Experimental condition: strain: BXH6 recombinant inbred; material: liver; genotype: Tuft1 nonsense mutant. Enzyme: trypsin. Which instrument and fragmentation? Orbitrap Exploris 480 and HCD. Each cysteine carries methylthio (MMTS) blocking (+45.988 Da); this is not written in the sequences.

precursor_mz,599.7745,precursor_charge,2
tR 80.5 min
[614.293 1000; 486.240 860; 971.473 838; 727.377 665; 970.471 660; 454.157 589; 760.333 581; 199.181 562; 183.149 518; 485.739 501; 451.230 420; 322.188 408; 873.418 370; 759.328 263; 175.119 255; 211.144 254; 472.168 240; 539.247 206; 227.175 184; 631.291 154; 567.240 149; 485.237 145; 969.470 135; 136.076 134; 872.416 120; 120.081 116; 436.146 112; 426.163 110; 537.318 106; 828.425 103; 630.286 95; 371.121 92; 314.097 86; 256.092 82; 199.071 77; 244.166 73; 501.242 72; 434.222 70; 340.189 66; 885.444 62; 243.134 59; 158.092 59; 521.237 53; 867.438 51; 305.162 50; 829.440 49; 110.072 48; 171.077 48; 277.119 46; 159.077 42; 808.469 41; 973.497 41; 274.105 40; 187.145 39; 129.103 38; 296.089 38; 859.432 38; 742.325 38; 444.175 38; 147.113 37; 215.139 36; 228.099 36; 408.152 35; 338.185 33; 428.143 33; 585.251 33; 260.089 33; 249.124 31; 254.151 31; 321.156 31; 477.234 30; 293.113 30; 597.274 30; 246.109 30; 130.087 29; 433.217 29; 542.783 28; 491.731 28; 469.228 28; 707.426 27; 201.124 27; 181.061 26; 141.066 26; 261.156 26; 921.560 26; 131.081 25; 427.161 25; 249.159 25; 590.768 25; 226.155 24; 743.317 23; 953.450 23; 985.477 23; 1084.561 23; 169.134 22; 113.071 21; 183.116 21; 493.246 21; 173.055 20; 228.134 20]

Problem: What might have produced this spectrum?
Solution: [Gln->pyro-Glu]-QSDGTLYEFR
Confidence in the match: very high

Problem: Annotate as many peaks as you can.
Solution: 120.081: immonium F, 136.076: immonium Y, 158.092: y1-NH3, 171.077: a2, 175.119: y1, 181.061: b2-H2O, 199.071: b2, 256.092: internal DGT-H2O, 260.089: internal SDG, 274.105: internal DGT, 296.089: b3-H2O, 305.162: y2-NH3, 314.097: b3, 322.188: y2, 371.121: b4, 433.217: y3-H2O, 434.222: y7-H2O^2+, 444.175: a5, 451.230: y3, 454.157: b5-H2O, 472.168: b5, 491.731: y8-H2O^2+, 567.240: b6-H2O, 585.251: b6, 590.768: parent-H2O^2+, 614.293: y4, 727.377: y5, 828.425: y6, 867.438: y7-H2O, 885.444: y7

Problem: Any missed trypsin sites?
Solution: No missed sites.

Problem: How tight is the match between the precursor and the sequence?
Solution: The expected m/z is 599.7724, making the error +3.5 ppm.

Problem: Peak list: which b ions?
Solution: b2, b3, b4, b5 and b6.

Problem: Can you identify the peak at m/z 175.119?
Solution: mz=175.119; ion=y1; description=the last residue (R), charge 1+